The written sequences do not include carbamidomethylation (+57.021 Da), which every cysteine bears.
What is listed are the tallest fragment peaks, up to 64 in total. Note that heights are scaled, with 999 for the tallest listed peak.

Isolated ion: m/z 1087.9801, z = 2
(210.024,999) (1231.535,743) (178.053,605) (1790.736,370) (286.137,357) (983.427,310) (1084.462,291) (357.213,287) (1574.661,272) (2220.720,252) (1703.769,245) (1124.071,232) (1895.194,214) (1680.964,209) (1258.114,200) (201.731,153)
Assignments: [(983.427, "y8"), (1084.462, "y9 +T"), (1231.535, "y10 +F"), (1574.661, "y13 +EDV"), (1790.736, "y15 +SE"), (286.137, "b3 +IGD")]
Proposed sequence: IGDVSEEDVFTDAVCEFSR, 0.90
Modifications: only the fixed ones
Precursor mass error: -0.8 ppm
Share of listed intensity explained: 41%
Bonds covered: 6 of 18
Precursor neutral mass: 2173.946 Da
Stretches of unproven order: I1-D3, S5-E6, E7-V9, D12-R19

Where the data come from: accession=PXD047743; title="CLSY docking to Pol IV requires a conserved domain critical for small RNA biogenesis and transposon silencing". This one is from Arabidopsis thaliana. Immunoprecipitation and mass spectrometry of Pol IV complexes from Arabidopsis flowers. NRPD1-3xFLAG variants (wild type, CYC to AAA, YPMF to AAAA) were expressed in nrpd1-3 mutants to test association with CLSY proteins. Non-transgenic wild type controls were used for CLSY IPs. Sample conditions: material: flowers, immunoprecipitated. Protease for the digest: trypsin. The mass spectrometer used for acquisition was Q Exactive.